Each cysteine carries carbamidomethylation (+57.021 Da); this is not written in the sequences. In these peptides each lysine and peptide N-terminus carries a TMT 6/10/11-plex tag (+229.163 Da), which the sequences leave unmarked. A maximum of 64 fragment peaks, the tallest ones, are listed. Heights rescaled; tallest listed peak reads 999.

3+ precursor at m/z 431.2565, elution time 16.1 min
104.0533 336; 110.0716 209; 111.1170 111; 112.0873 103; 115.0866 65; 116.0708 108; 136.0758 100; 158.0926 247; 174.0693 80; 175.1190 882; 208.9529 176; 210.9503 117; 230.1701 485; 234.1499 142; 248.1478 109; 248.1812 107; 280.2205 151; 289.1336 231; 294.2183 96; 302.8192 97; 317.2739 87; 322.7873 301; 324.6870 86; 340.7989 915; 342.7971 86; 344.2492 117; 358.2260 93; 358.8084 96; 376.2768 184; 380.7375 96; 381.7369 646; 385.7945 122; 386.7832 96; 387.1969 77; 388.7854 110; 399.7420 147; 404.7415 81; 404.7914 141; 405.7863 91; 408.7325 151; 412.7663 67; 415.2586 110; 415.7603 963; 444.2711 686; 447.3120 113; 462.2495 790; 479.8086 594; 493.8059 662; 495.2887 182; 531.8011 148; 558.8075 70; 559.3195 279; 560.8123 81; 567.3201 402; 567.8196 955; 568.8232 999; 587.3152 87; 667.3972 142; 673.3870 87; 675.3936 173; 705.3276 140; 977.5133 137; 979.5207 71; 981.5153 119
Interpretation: KGADGVMR
Confidence: firm, 98%
Other candidates: -
Theoretical neutral mass: 1290.7484 Da; Bond coverage: 5 of 7; Protein's organism: Mus musculus; Residues whose order the peaks leave open: G2-D4
Marked peaks: 175.12 -> y1; 462.25 -> y4; 294.22 -> b1²⁺; 415.76 -> b4²⁺; 444.27 -> b5²⁺; 493.81 -> b6²⁺; 158.09 -> y1-NH3; 289.13 -> y2-NH3; 104.05 -> imm. M; 112.09 -> imm. R-NH3; 230.17 -> intact tag

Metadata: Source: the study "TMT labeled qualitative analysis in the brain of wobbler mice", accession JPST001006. Organism: Mus musculus. Brain proteins digested, TMT-labelled, pooled, high-pH reversed-phase fractionated; LC-MS/MS on Q Exactive. Enzyme: trypsin. Instrument of acquisition: Q Exactive.